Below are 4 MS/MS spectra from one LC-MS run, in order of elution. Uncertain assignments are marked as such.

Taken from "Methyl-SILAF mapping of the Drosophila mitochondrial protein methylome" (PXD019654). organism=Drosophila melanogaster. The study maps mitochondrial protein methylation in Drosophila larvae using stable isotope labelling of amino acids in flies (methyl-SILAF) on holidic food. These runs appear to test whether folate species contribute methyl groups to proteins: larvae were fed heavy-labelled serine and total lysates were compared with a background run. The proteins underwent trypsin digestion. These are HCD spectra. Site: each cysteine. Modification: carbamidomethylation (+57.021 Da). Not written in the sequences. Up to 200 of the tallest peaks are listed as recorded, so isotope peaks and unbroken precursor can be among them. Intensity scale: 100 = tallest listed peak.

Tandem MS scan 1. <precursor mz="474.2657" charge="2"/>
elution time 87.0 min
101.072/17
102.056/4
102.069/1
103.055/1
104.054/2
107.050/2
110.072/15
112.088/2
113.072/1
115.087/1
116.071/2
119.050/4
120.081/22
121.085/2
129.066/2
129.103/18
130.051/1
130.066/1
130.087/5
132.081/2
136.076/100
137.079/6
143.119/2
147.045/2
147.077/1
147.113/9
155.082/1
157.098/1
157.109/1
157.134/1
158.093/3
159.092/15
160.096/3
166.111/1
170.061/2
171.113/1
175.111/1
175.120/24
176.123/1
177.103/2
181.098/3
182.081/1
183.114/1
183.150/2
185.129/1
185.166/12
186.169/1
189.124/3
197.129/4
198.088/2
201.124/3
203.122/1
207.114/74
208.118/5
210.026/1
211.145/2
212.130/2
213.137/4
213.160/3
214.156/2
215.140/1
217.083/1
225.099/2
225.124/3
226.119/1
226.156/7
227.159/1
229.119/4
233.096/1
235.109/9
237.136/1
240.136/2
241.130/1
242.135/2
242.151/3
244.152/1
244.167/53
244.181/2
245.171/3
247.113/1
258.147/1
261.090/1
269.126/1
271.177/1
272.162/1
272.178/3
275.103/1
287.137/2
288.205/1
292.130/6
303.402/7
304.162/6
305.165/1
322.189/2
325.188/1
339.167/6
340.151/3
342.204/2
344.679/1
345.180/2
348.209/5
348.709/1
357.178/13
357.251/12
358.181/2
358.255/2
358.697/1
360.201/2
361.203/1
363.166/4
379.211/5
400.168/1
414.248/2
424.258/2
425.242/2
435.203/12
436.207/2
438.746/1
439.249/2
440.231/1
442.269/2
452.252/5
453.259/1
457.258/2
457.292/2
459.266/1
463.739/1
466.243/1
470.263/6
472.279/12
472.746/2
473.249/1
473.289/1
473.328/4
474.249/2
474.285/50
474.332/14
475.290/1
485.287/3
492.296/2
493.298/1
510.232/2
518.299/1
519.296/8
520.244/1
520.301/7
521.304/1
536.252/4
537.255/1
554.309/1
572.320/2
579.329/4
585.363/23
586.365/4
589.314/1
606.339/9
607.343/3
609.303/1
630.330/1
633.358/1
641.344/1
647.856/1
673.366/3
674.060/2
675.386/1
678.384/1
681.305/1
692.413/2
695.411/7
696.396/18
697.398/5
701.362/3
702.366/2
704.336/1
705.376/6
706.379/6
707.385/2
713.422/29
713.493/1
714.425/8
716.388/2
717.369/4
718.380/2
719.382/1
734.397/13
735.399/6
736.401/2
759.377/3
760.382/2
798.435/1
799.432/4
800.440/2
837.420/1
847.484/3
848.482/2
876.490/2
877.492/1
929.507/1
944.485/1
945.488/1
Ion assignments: [(101.072, "imm(Q)"), (129.103, "y1-H2O"), (130.087, "y1-NH3"), (136.076, "imm(Y)"), (137.079, "imm(Y) M+1"), (147.113, "y1"), (183.150, "int LP-CO"), (201.124, "int ID-CO"), (207.114, "a2"), (208.118, "a2 M+1"), (211.145, "int LP"), (214.156, "int QI-CO"), (226.156, "y2-H2O"), (227.159, "y2-H2O M+1"), (229.119, "int ID"), (235.109, "b2"), (242.151, "int QI"), (244.167, "y2"), (245.171, "y2 M+1"), (292.130, "int YQ"), (342.204, "int IDL"), (348.209, "y6-H2O++"), (348.709, "y6-H2O++ M+1"), (357.178, "int QID"), (357.251, "y3"), (358.181, "int QID M+1"), (358.255, "y3 M+1"), (363.166, "b3"), (438.746, "y7++"), (470.263, "int QIDL"), (472.279, "y4"), (520.244, "int YQID"), (585.363, "y5"), (586.365, "y5 M+1"), (695.411, "y6-H2O"), (696.396, "y6-NH3"), (697.398, "y6-NH3 M+1"), (713.422, "y6"), (714.425, "y6 M+1"), (876.490, "y7"), (877.492, "y7 M+1")]
Putative IDs:
1. AYQIDLPK (99%)

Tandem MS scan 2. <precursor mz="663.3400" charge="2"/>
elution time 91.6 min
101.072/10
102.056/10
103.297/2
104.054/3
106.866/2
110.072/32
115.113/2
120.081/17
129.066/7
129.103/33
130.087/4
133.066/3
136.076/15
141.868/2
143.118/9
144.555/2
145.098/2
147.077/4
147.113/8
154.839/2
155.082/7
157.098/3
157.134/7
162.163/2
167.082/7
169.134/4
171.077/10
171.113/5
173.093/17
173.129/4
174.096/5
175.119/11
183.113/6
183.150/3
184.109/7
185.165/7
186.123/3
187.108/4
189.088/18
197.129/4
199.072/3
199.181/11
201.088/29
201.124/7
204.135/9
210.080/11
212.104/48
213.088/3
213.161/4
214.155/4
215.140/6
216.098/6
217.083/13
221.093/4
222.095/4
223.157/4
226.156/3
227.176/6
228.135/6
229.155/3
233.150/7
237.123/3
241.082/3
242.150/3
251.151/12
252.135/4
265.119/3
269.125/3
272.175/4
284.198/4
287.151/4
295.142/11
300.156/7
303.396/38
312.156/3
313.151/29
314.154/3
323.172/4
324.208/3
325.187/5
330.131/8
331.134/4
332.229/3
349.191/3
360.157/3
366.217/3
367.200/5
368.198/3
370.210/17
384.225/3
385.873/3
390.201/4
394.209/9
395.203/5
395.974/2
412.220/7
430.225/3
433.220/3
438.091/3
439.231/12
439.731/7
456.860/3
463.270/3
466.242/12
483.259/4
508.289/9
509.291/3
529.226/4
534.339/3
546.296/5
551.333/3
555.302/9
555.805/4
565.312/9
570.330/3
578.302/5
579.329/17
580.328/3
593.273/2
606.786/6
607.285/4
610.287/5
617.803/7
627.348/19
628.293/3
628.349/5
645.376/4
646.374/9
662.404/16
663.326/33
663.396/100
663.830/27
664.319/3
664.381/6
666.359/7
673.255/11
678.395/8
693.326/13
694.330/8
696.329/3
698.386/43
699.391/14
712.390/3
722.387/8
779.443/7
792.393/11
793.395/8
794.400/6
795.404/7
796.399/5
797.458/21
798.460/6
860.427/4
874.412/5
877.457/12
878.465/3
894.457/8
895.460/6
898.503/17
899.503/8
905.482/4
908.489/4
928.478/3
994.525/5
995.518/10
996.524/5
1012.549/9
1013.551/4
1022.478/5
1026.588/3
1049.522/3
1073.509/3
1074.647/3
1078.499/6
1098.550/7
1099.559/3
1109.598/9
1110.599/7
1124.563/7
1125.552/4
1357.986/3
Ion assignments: [(102.056, "y1-H2O"), (110.072, "imm(H)"), (189.088, "a2"), (199.072, "b2-H2O"), (215.140, "y2-H2O"), (216.098, "int AGS"), (217.083, "b2"), (228.135, "int VAG"), (233.150, "y2"), (295.142, "int PNT-H2O"), (313.151, "int PNT"), (314.154, "int PNT M+1"), (370.210, "y3"), (395.203, "int GSLH"), (412.220, "int PNTV"), (483.259, "int PNTVA"), (529.226, "b5"), (546.296, "y11-H2O++"), (555.302, "y11++"), (555.805, "y11++ M+1"), (570.330, "y5"), (610.287, "b6-H2O"), (627.348, "y6"), (628.293, "b6"), (628.349, "y6 M+1"), (698.386, "y7"), (699.391, "y7 M+1"), (779.443, "y8-H2O"), (797.458, "y8"), (798.460, "y8 M+1"), (898.503, "y9"), (899.503, "y9 M+1"), (995.518, "y10-NH3"), (996.524, "y10-NH3 M+1"), (1012.549, "y10"), (1013.551, "y10 M+1"), (1109.598, "y11"), (1110.599, "y11 M+1")]
Putative IDs:
1. TDPNTVAGSLHIT (99%)

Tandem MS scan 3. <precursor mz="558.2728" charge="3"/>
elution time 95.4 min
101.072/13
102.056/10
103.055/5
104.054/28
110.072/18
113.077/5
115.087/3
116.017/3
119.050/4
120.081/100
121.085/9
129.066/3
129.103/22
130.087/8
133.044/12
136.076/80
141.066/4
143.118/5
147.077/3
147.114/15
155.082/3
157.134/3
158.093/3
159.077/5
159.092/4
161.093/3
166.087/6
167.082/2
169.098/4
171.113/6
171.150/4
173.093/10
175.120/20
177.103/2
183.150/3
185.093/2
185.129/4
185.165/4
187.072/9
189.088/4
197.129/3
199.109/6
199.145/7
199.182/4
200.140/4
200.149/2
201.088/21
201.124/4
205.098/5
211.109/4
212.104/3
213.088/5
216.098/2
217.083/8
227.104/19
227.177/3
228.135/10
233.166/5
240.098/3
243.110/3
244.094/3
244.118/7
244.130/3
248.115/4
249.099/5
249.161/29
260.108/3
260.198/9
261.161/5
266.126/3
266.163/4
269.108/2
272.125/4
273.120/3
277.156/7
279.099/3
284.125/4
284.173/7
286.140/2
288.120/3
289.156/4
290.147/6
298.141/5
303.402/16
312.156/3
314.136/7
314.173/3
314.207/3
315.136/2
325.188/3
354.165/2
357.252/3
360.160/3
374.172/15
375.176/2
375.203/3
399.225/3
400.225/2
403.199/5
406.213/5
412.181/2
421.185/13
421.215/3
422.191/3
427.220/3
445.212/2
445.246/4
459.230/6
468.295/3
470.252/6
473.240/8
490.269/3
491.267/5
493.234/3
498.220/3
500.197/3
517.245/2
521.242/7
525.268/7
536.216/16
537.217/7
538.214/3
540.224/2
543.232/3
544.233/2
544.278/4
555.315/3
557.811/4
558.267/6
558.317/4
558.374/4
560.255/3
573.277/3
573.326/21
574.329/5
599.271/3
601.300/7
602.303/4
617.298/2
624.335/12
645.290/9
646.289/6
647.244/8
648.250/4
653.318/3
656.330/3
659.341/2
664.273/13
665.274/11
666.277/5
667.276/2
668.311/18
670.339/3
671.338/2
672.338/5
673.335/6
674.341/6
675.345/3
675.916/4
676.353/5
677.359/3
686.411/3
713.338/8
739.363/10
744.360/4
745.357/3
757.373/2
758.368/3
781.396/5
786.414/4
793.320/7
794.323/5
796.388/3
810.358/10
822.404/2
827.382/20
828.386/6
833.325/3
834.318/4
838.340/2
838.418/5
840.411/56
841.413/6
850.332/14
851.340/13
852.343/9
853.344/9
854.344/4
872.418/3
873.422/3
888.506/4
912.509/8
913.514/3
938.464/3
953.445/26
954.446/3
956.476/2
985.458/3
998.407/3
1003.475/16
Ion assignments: [(102.056, "imm(E)"), (129.103, "y1-H2O"), (130.087, "y1-NH3"), (133.044, "imm(C(cam))"), (147.114, "y1"), (189.088, "a2"), (217.083, "b2"), (260.198, "y2"), (288.120, "b3"), (399.225, "y7-H2O++"), (500.197, "b5"), (555.315, "y5-H2O"), (573.326, "y5"), (574.329, "y5 M+1"), (599.271, "b6"), (686.411, "y6"), (838.340, "b8-H2O"), (912.509, "y8"), (913.514, "y8 M+1")]
Putative IDs:
1. TDAPDVCPEIPTDIK with an M+2 precursor (70%)
2. something else (30%)

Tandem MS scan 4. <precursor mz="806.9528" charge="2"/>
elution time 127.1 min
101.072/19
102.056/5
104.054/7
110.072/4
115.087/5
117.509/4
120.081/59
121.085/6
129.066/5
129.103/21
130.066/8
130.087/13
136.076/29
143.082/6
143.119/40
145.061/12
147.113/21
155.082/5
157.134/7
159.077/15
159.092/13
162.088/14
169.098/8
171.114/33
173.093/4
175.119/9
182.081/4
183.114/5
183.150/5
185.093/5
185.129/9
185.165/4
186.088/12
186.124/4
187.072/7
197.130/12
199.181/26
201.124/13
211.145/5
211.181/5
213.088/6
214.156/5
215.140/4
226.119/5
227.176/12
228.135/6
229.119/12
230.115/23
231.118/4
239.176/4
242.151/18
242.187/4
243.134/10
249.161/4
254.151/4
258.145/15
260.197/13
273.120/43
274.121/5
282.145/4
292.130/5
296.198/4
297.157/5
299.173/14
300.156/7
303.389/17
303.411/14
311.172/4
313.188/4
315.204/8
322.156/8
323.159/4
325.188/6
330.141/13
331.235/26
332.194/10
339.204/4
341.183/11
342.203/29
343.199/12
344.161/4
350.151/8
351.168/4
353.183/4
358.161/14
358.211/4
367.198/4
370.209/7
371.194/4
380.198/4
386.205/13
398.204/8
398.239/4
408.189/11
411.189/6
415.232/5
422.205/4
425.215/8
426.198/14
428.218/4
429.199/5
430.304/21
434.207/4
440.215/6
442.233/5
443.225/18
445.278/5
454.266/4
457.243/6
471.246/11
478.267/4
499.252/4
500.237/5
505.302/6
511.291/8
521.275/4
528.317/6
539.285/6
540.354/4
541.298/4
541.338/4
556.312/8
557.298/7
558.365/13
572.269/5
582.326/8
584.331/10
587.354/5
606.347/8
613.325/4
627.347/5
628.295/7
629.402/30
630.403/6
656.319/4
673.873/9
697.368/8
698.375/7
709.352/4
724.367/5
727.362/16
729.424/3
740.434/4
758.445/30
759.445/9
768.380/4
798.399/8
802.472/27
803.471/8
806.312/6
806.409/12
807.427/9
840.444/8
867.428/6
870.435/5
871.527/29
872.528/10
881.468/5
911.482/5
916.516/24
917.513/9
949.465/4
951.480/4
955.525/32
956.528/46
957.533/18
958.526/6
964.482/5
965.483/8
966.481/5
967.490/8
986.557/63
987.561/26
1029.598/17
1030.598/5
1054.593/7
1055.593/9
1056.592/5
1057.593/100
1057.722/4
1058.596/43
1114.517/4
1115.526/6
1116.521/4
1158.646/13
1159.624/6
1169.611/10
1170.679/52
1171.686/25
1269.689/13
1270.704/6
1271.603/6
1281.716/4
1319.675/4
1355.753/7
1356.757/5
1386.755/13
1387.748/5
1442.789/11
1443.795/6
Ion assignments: [(101.072, "imm(Q)"), (102.056, "imm(E)"), (129.103, "y1-H2O"), (130.087, "y1-NH3"), (143.119, "a2"), (147.113, "y1"), (171.114, "b2"), (242.187, "y2-H2O"), (258.145, "b3"), (260.197, "y2"), (273.120, "int SGQ"), (274.121, "int SGQ M+1"), (297.157, "b4-H2O"), (299.173, "int GQL"), (300.156, "int LAD"), (313.188, "int QLA"), (331.235, "y3"), (358.161, "int DLE"), (370.209, "int GQLA"), (386.205, "int ISGQ"), (415.232, "a5"), (425.215, "b5-H2O"), (426.198, "b5-NH3"), (428.218, "int QLAD"), (429.199, "int ADLE"), (430.304, "y4"), (442.233, "int LEAQ"), (443.225, "b5"), (528.317, "a6"), (539.285, "b6-NH3"), (541.338, "y5-NH3"), (556.312, "b6"), (558.365, "y5"), (627.347, "b7"), (629.402, "y6"), (630.403, "y6 M+1"), (724.367, "b8-H2O"), (740.434, "y7-H2O"), (758.445, "y7"), (759.445, "y7 M+1"), (871.527, "y8"), (872.528, "y8 M+1"), (986.557, "y9"), (987.561, "y9 M+1"), (1057.593, "y10"), (1058.596, "y10 M+1"), (1170.679, "y11"), (1171.686, "y11 M+1"), (1281.716, "y12-NH3"), (1355.753, "y13"), (1356.757, "y13 M+1"), (1442.789, "y14"), (1443.795, "y14 M+1")]
Putative IDs:
1. GISGQLADLEAQVALK (99%)